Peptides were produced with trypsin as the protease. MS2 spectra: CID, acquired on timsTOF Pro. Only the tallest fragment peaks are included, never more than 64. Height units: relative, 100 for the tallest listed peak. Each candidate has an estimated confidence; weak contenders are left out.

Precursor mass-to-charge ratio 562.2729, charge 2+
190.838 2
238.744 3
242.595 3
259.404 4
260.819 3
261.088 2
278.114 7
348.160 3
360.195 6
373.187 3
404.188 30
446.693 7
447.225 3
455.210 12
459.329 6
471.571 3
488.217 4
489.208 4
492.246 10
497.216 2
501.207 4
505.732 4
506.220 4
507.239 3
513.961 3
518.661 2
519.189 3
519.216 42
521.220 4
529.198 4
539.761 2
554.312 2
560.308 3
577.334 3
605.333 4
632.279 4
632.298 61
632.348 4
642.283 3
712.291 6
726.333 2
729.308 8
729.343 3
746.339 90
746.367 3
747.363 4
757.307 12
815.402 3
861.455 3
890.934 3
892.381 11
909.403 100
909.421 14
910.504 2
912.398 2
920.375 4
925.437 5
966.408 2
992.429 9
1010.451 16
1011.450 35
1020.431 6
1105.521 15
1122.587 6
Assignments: 909.403: y8; 746.339: y7; 632.298: y6; 519.216: y5; 404.188: y4; 1010.451: y9; 455.210: y8 2+; 892.381: y8-NH3; 492.246: b4; 992.429: y9-H2O; 729.308: y7-NH3; 278.114: YN internal; 446.693: y8-NH3 2+; 360.195: b3-H2O; 505.732: y9 2+; 605.333: b5; 506.220: YNLD internal; 501.207: y5-H2O; 577.334: a5; 497.216: y9-NH3 2+
Candidates, best first:
1) LTYNLDGGDR, high
PTMs: none
Theoretical neutral mass: 1122.5306 Da
Precursor mass error: +0.6 ppm
Measured neutral mass: 1122.531 Da